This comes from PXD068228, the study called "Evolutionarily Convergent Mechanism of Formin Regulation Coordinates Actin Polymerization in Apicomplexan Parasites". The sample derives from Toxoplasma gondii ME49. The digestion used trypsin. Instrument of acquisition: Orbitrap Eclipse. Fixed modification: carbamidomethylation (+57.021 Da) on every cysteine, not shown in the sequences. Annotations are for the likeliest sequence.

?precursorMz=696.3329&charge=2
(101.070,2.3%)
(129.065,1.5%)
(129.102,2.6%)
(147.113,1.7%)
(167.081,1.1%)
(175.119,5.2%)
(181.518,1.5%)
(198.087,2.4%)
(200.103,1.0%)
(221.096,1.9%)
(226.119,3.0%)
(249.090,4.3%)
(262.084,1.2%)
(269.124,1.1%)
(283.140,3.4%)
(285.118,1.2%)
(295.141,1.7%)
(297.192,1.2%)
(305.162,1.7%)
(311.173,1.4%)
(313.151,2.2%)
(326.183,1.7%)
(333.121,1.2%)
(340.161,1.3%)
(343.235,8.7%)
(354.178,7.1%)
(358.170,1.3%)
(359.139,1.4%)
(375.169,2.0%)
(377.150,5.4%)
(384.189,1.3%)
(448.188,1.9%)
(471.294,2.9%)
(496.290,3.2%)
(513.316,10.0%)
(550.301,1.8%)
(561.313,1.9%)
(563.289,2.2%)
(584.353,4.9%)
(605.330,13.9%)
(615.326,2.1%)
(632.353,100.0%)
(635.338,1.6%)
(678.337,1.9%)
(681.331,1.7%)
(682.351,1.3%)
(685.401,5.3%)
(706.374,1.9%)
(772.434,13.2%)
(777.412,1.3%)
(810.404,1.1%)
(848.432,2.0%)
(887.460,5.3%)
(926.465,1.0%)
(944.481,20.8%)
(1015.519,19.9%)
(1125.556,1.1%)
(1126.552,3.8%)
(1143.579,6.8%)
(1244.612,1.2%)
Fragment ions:
  175.119 y1
  513.316 y4
  584.353 y5
  685.401 y6
  772.434 y7
  887.460 y8
  944.481 y9
  1015.519 y10
  1143.579 y11
  249.090 b2
  377.150 b3
  448.188 b4
  496.290 y4-NH3
  926.465 y9-H2O
  1126.552 y11-NH3
  563.289 y11-H2O++
  313.151 b3-CH4SO
  359.139 b3-H2O
  384.189 b4-CH4SO
  221.096 a2
  101.070 imm. Q
Interpretation: M[+15.9949]TQAGDSTAPQLR (0.99)
Molecular formula: C55H94N18O22S; Calculated monoisotopic mass: 1390.6511 Da; Mass error: +0.1 ppm; Share of listed intensity explained: 39%; Backbone bonds with an ion: 9 of 12; Protein: Cysteine repeat modular protein B (TGRH88_015880, A0A7J6KC99); Position in protein: 7166-7178; Taxon: Toxoplasma gondii; Precursor neutral mass: 1390.651 Da